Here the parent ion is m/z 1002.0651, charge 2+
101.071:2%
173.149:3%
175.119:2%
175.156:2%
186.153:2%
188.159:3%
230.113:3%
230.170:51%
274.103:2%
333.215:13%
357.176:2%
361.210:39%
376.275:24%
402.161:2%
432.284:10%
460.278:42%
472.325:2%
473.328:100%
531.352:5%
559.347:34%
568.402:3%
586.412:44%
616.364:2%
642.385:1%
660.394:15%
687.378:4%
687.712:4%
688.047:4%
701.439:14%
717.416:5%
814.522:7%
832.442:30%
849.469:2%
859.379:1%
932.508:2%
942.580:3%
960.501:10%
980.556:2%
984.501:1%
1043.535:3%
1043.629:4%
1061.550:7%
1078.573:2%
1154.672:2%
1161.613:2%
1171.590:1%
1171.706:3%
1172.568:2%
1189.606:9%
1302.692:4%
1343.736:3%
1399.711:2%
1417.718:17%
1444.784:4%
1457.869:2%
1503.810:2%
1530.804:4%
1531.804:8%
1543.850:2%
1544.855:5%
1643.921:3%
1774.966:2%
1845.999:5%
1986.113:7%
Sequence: [TMT6plex]-MVVTGDQTQIDLPK[TMT6plex]
Confidence: 99%
Matched intensity: 87%
Bond coverage: 13 of 13
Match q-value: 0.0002
Precursor neutral mass: 2002.116 Da
Residues the ladder does not order: none
Ion assignments:
101.071:2% [imm. Q]
173.149:3% [unknown]
175.119:2% [unknown]
175.156:2% [unknown]
186.153:2% [unknown]
188.159:3% [unknown]
230.113:3% [int. QT]
230.170:51% [cleaved tag]
274.103:2% [int. TGD]
333.215:13% [a1]
357.176:2% [int. QID]
361.210:39% [b1]
376.275:24% [y1]
402.161:2% [int. TGDQ]
432.284:10% [a2]
460.278:42% [b2]
472.325:2% [unknown]
473.328:100% [y2]
531.352:5% [a3]
559.347:34% [b3]
568.402:3% [y3-H2O]
586.412:44% [y3]
616.364:2% [unknown]
642.385:1% [b4-H2O]
660.394:15% [b4]
687.378:4% [unknown]
687.712:4% [unknown]
688.047:4% [unknown]
701.439:14% [y4]
717.416:5% [b5]
814.522:7% [y5]
832.442:30% [b6]
849.469:2% [unknown]
859.379:1% [unknown]
932.508:2% [a7]
942.580:3% [y6]
960.501:10% [b7]
980.556:2% [unknown]
984.501:1% [unknown]
1043.535:3% [b8-H2O]
1043.629:4% [y7]
1061.550:7% [b8]
1078.573:2% [unknown]
1154.672:2% [unknown]
1161.613:2% [a9]
1171.590:1% [b9-H2O]
1171.706:3% [unknown]
1172.568:2% [unknown]
1189.606:9% [b9]
1302.692:4% [b10]
1343.736:3% [y10]
1399.711:2% [b11-H2O]
1417.718:17% [b11]
1444.784:4% [y11]
1457.869:2% [unknown]
1503.810:2% [unknown]
1530.804:4% [b12]
1531.804:8% [unknown]
1543.850:2% [y12]
1544.855:5% [unknown]
1643.921:3% [unknown]
1774.966:2% [unknown]
1845.999:5% [unknown]
1986.113:7% [unknown]

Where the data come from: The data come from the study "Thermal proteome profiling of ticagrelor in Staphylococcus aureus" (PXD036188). The sample was prepared from Staphylococcus aureus. Conditions of this sample: tmt mix: ticagrelor doses and temperatures (2D thermal proteome profiling). Enzymatic digestion was performed using trypsin. Source instrument: Q Exactive.